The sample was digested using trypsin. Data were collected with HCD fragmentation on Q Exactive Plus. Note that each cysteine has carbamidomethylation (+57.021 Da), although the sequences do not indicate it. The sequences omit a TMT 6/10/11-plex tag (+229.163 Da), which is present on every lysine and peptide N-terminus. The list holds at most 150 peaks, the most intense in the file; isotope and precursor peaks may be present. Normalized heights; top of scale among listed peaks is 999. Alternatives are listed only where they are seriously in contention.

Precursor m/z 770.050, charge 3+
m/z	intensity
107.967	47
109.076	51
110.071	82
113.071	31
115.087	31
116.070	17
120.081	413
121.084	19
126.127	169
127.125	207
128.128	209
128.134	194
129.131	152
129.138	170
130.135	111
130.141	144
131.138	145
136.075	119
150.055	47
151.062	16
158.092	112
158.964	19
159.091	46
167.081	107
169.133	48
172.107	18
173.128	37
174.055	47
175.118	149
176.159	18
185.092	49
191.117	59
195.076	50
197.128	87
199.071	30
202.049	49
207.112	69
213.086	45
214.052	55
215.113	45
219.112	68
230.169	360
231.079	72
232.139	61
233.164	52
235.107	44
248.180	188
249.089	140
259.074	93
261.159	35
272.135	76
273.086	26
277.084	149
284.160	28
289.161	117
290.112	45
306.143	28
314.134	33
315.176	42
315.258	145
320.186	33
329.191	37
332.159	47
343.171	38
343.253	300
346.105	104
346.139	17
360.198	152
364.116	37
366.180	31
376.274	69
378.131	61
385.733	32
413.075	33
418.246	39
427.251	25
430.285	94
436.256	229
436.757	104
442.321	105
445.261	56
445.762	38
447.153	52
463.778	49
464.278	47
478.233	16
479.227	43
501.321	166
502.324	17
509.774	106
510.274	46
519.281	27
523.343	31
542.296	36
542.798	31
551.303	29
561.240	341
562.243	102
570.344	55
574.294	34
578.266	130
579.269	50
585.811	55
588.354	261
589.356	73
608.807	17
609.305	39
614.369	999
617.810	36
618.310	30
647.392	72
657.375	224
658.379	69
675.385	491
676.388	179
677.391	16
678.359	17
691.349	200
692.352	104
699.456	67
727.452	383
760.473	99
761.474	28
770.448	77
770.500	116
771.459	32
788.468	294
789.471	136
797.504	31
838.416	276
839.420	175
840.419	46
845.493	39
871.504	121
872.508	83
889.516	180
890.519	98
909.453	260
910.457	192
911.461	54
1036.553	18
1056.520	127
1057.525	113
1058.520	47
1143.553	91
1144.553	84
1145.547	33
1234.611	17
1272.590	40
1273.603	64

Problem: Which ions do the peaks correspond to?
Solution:
* 120.08 = immonium F
* 121.08 = immonium F isotope
* 126.13 = reporter ion
* 127.13 = reporter ion
* 128.13 = reporter ion
* 128.13 = reporter ion
* 129.13 = reporter ion
* 129.14 = reporter ion
* 130.14 = reporter ion
* 130.14 = reporter ion
* 131.14 = reporter ion
* 158.09 = y1-NH3
* 159.09 = immonium W
* 175.12 = y1
* 191.12 = int. FA-CO
* 207.11 = int. SF-CO
* 215.11 = y2-NH3
* 219.11 = int. FA
* 230.17 = tag ion
* 231.08 = int. TM[Oxidation]-H2O
* 232.14 = y2
* 233.16 = int. FL-CO
* 235.11 = int. SF
* 249.09 = int. TM[Oxidation]
* 259.07 = int. M[Oxidation]E-H2O
* 261.16 = int. FL
* 272.14 = y3-NH3
* 277.08 = int. M[Oxidation]E
* 289.16 = y3
* 290.11 = int. W[Dioxidation]A
* 306.14 = int. SFA
* 315.26 = a1
* 332.16 = int. LW[Dioxidation]
* 343.17 = y4-NH3
* 343.25 = b1
* 346.11 = int. M[Oxidation]ES-H2O
* 360.20 = y4
* 364.12 = int. M[Oxidation]ES
* 366.18 = int. FAF
* 378.13 = int. TM[Oxidation]E
* 430.29 = b2
* 479.23 = int. FLW[Dioxidation]
* 501.32 = b3
* 502.32 = b3 isotope
* 561.24 = y5-NH3
* 562.24 = y5-NH3 isotope
* 570.34 = b4-H2O
* 578.27 = y5
* 579.27 = y5 isotope
* 588.35 = b4
* 589.36 = b4 isotope
* 647.39 = a5
* 657.38 = b5-H2O
* 658.38 = b5-H2O isotope
* 675.39 = b5
* 676.39 = b5 isotope
* 677.39 = b5 2nd isotope
* 691.35 = y6
* 692.35 = y6 isotope
* 760.47 = a6
* 761.47 = a6 isotope
* 788.47 = b6
* 789.47 = b6 isotope
* 838.42 = y7
* 839.42 = y7 isotope
* 840.42 = y7 2nd isotope
* 871.50 = b7-H2O
* 872.51 = b7-H2O isotope
* 889.52 = b7
* 890.52 = b7 isotope
* 909.45 = y8
* 910.46 = y8 isotope
* 911.46 = y8 2nd isotope
* 1036.55 = b8
* 1056.52 = y9
* 1057.53 = y9 isotope
* 1058.52 = y9 2nd isotope
* 1143.55 = y10
* 1144.55 = y10 isotope
* 1145.55 = y10 2nd isotope
* 1234.61 = b10-H2O
* 1272.59 = y11

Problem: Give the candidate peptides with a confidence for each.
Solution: LSASSLTM[Oxidation]ESFAFLW[Dioxidation]AGGR (highly likely, 90%)

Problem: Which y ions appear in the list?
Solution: y1, y2, y3, y4, y5, y6, y7, y8, y9, y10 and y11.

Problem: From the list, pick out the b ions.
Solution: b1, b2, b3, b4, b5, b6, b7 and b8.

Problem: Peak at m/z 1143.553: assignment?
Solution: The signal at m/z 1143.553 corresponds to y10, namely the last 10 residues (SFAFLWAGGR), charge 1+.